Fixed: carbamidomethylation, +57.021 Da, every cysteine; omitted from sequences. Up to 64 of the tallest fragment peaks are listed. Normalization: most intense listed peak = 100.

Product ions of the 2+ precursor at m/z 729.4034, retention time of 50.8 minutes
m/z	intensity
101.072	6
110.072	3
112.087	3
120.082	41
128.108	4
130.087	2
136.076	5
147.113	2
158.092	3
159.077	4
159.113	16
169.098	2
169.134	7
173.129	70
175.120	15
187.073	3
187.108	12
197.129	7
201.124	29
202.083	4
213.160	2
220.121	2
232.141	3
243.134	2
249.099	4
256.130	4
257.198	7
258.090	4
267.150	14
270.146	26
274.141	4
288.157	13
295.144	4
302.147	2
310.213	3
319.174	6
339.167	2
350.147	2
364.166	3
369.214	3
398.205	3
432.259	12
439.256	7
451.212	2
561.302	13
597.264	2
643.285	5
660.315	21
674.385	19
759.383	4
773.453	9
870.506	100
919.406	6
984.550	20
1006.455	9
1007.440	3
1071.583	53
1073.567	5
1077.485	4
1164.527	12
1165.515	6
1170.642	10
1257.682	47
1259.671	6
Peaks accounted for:
imm(R-NH3): 112.087
y1-NH3: 158.092
internal VS-CO: 159.113
internal VS-H2O: 169.098
internal PV-CO: 169.134
a2: 173.129
y1: 175.120
internal VS: 187.108
internal PV: 197.129
b2: 201.124
internal SN: 202.083
internal VI: 213.160
y2: 232.141
internal IE: 243.134
internal SVS-H2O: 256.130
b3-H2O: 270.146
internal SVS: 274.141
b3: 288.157
y3-NH3: 302.147
internal PVI: 310.213
y3: 319.174
b4-H2O: 369.214
internal VSNP: 398.205
y4: 432.259
internal PVIE: 439.256
y5: 561.302
y6: 674.385
y7: 773.453
y8: 870.506
y9: 984.550
y10: 1071.583
y11: 1170.642
y12: 1257.682
Ranking: {"TVSVSNPVIELSGR": "99%"}
Chemical formula: C62H108N18O22 | Error: +2.5 ppm | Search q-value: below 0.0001 | Protein: Flagellar motor switch protein FliN (HMPREF9195_01569, A0AA87NQ02) | Measured neutral mass: 1456.792 Da | Residues whose order the peaks leave open: T1-V2

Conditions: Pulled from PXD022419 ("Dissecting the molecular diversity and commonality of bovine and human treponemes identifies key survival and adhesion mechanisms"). Experimental condition: material: cell pellet. Proteolysis was carried out with trypsin. MS instrument: Q Exactive.